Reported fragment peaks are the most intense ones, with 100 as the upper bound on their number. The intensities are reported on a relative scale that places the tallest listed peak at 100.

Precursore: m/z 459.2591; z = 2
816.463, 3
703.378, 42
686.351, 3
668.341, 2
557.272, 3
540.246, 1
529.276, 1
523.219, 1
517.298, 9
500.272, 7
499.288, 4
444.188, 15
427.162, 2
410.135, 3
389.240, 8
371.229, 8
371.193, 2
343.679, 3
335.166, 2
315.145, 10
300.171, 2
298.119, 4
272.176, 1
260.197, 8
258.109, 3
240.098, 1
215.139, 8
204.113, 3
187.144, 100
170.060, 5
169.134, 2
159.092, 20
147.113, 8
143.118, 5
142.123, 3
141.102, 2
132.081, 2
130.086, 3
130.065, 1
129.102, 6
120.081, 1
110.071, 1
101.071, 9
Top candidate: TLWQELK (near certain)
Modified residues: none; Chemical formula: C43H68N10O12; Mass error: +2.0 ppm; Intensity explained: 88%; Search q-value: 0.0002; Precursor neutral mass: 916.504 Da; Cleavage: one end was not made by the enzyme
Fragment matches: [(101.071, "immonium Q"), (129.102, "y1-H2O"), (130.086, "y1-NH3"), (147.113, "y1"), (159.092, "immonium W"), (187.144, "a2"), (215.139, "b2"), (240.098, "int. QE-H2O"), (258.109, "int. QE"), (260.197, "y2"), (272.176, "int. LW-CO"), (300.171, "int. LW"), (315.145, "int. WQ"), (343.679, "y5-NH3 2+"), (371.193, "int. QEL"), (371.229, "y3-H2O"), (389.240, "y3"), (444.188, "int. WQE"), (499.288, "y4-H2O"), (500.272, "y4-NH3"), (517.298, "y4"), (529.276, "b4"), (557.272, "int. LWQE"), (686.351, "y5-NH3"), (703.378, "y5"), (816.463, "y6")]

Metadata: Protease used: trypsin. The technique used to fragment the peptides was HCD.